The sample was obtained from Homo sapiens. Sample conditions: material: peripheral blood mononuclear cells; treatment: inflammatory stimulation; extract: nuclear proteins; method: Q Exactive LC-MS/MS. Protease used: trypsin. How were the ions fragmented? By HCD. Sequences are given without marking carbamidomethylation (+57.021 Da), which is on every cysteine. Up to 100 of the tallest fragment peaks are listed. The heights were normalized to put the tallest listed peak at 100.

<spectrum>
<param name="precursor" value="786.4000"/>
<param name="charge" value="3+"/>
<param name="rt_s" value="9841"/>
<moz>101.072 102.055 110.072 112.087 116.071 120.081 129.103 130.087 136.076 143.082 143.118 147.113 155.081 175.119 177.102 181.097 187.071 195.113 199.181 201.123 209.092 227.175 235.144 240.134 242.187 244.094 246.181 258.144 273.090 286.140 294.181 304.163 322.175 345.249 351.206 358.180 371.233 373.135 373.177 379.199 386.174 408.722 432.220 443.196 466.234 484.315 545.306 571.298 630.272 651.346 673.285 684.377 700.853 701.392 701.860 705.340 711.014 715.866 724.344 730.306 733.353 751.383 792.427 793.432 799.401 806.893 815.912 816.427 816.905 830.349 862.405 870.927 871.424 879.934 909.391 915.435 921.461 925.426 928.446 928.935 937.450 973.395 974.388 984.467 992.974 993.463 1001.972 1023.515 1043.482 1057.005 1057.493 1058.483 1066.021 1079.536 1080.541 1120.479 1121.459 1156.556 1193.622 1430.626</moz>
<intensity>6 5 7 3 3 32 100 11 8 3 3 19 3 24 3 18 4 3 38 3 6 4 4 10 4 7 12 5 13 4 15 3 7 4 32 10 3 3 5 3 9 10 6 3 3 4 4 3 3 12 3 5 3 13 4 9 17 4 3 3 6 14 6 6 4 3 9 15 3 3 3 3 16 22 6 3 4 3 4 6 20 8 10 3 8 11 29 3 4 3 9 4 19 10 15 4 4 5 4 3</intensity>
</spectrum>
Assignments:
101.072 imm. Q
102.055 imm. E
112.087 imm. R-NH3
175.119 y1
199.181 a2
227.175 b2
240.134 int. KE-H2O
242.187 int. IK
244.094 int. DQ
258.144 int. KE
304.163 y2
351.206 y5++
373.135 int. EDQ
408.722 y6++
432.220 y3
466.234 y7++
484.315 b4
571.298 y4-NH3
651.346 y10++
684.377 y5-NH3
711.014 y17+++
715.866 y11++
751.383 y12++
799.401 y6-NH3
806.893 y13-H2O++
815.912 y13++
816.427 y6
870.927 y14-H2O++
871.424 y14-NH3++
879.934 y14++
928.446 y15-H2O++
928.935 y15-NH3++
937.450 y15++
992.974 y16-H2O++
993.463 y16-NH3++
1001.972 y16++
1043.482 y8-NH3
1057.005 y17-H2O++
1057.493 y17-NH3++
1066.021 y17++
1156.556 y9-NH3
Best hit: LIKEDQEAEKLEDDIRQER [99%]
Theoretical neutral mass: 2356.1870 Da; Mass error: -3.8 ppm; Share of listed intensity explained: 47%; Bond coverage: 14 of 18; Organism: Homo sapiens; Neutral mass: 2356.178 Da; Residues whose order the peaks leave open: K10-E12, I15-R16